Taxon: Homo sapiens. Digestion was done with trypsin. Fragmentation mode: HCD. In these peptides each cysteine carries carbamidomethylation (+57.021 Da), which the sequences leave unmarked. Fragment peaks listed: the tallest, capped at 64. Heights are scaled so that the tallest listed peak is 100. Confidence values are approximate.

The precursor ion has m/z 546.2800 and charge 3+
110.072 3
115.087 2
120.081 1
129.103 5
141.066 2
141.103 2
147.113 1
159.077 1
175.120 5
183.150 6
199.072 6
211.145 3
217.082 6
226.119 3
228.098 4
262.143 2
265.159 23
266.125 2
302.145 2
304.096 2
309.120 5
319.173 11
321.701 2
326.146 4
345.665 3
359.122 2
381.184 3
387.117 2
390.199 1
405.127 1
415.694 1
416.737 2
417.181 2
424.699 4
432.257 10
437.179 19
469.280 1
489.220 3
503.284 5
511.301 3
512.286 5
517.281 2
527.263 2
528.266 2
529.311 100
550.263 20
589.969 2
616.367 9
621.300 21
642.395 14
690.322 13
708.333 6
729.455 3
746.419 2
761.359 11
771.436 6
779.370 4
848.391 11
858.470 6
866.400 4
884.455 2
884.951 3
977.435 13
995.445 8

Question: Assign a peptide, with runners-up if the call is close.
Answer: [Acetyl]-EHQLASASELPLGSR - very high

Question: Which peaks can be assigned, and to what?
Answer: H immonium (110.07); int. AS-H2O (141.07); int. AS (159.08); y(1) (175.12); int. LP-CO (183.15); int. SE-H2O (199.07); int. LP (211.15); int. SE (217.08); y(5)++ (265.16); int. HQ (266.13); y(3)-NH3 (302.15); b(2) (309.12); y(3) (319.17); y(6)++ (321.70); b(6)-H2O++ (345.67); b(7)-H2O++ (381.18); b(8)-H2O++ (424.70); y(4) (432.26); b(3) (437.18); b(9)-H2O++ (489.22); y(5)-H2O (511.30); y(5)-NH3 (512.29); y(5) (529.31); b(4) (550.26); b(5) (621.30); y(6) (642.40); b(6)-H2O (690.32); b(6) (708.33); b(7)-H2O (761.36); y(7) (771.44); b(7) (779.37); b(8)-H2O (848.39); y(8) (858.47); b(8) (866.40); b(9)-H2O (977.44); b(9) (995.45)